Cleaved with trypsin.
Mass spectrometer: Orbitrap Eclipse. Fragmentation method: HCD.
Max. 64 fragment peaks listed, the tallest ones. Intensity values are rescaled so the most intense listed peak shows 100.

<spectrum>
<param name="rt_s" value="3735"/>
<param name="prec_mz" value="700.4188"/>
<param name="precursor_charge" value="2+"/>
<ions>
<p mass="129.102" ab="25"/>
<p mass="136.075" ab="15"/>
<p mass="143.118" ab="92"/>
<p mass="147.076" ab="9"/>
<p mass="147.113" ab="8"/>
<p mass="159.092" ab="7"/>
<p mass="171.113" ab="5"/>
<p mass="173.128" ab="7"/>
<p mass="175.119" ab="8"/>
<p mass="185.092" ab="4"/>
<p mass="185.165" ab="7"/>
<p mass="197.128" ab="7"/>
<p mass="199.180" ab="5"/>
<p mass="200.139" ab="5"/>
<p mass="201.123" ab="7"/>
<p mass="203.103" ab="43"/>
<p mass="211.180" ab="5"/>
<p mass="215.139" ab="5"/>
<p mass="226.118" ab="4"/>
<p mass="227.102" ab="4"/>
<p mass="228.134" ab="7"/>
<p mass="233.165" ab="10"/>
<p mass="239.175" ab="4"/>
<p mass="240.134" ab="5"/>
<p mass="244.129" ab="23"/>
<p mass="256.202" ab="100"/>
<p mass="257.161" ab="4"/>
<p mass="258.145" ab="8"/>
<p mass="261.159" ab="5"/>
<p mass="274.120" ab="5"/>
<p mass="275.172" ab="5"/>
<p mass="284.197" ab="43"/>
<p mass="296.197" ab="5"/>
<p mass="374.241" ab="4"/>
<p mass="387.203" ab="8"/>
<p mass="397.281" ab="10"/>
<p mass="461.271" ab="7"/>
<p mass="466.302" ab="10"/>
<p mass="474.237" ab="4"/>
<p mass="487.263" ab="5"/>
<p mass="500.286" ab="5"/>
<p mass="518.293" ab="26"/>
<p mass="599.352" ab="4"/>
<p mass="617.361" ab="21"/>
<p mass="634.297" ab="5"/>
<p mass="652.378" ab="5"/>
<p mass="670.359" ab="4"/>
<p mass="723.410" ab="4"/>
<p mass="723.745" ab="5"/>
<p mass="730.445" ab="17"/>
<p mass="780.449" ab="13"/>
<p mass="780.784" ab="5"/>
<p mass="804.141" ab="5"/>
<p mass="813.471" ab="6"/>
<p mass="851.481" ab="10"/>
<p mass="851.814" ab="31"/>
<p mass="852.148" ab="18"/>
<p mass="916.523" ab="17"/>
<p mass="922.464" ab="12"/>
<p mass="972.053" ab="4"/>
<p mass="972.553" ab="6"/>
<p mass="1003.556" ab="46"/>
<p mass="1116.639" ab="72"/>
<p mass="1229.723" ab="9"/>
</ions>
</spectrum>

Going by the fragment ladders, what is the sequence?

Taking the precursor at m/z 700.4188 with its charge of 2+, we get a neutral mass of 1398.823 Da.

y ladder, starting at 19.018 for water plus a proton, read from the C-terminus:
y1 147.113: +128.095 = K
y2 275.172: +128.059 = Q
y3 374.241: +99.069 = V
y4 461.271: +87.030 = S
y5 518.293: +57.022 = G
y6 617.361: +99.068 = V
y7 730.445: +113.084 = L/I
y8 916.523: +186.078 = W
y9 1003.556: +87.033 = S
y10 1116.639: +113.083 = L/I
y11 1229.723: +113.084 = L/I
Delta mass, final y ion to intact peptide (MH+): 170.11 = L/I with the terminal +57.02

b series, N-terminal residue first, counted from a proton (1.007):
b1 171.113: +170.106 = L/I with the terminal +57.02
b2 284.197: +113.084 = L/I
b3 397.281: +113.084 = L/I

The peptide in the match is [Carbamidomethyl]-IIISWIVGSVQK, at 1398.823 Da by calculation. The masses do not tell L from I, so that choice is not read from the ladders.

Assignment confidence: 0.85
Identified fragments:
129.102	y1-H2O
143.118	a1
147.113	y1
159.092	immonium W
171.113	b1
173.128	int IS-CO
200.139	int VQ-CO
201.123	int IS
226.118	int VGS-H2O
228.134	int VQ
244.129	int VGS
256.202	a2
257.161	y2-H2O
258.145	y2-NH3
274.120	int SW
275.172	y2
284.197	b2
374.241	y3
387.203	int ISW
397.281	b3
461.271	y4
466.302	b4-H2O
500.286	y5-H2O
518.293	y5
599.352	y6-H2O
617.361	y6
652.378	b5-H2O
730.445	y7
916.523	y8
1003.556	y9
1116.639	y10
1229.723	y11